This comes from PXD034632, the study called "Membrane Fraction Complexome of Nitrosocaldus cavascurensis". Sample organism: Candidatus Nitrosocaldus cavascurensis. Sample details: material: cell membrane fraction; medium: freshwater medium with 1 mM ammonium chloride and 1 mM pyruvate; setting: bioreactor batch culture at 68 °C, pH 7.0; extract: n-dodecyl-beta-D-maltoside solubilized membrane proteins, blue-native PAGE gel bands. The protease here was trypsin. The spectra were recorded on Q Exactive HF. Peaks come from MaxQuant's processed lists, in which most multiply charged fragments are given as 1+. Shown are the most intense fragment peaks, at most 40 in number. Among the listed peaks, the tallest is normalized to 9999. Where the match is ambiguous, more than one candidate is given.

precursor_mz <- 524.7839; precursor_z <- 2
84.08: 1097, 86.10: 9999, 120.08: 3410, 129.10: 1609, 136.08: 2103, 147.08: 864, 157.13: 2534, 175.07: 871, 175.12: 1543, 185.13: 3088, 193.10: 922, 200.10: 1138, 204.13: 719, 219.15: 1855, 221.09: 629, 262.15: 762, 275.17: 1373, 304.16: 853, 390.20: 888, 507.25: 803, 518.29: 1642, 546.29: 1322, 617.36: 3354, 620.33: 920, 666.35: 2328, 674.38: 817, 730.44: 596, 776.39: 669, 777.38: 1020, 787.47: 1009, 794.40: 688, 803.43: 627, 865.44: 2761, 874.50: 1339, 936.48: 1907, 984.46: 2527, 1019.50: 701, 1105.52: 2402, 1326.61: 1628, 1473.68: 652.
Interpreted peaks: 175.12 y1 +R; 518.29 y4 +EIT; 617.36 y5 +V; 730.44 y6 +I; 787.47 y7 +G; 874.50 y8 +S; 175.07 b2 +SS; 147.08 a2; 86.10 immonium L/I
Candidates:
  SSSGIVEITR | 0.99
Molecular formula: C43H77N13O17 | Precursor mass error: -2.7 ppm | Matched intensity: 32% | Protein: Putative radical SAM domain protein (NCAV_1276, A0A2K5AS20) | Protein positions: 242-251 | Species: Candidatus Nitrosocaldus | Observed mass: 1047.553 Da | Cleavage: one end was not made by the enzyme | Order not fixed by the main ion series: E7-T9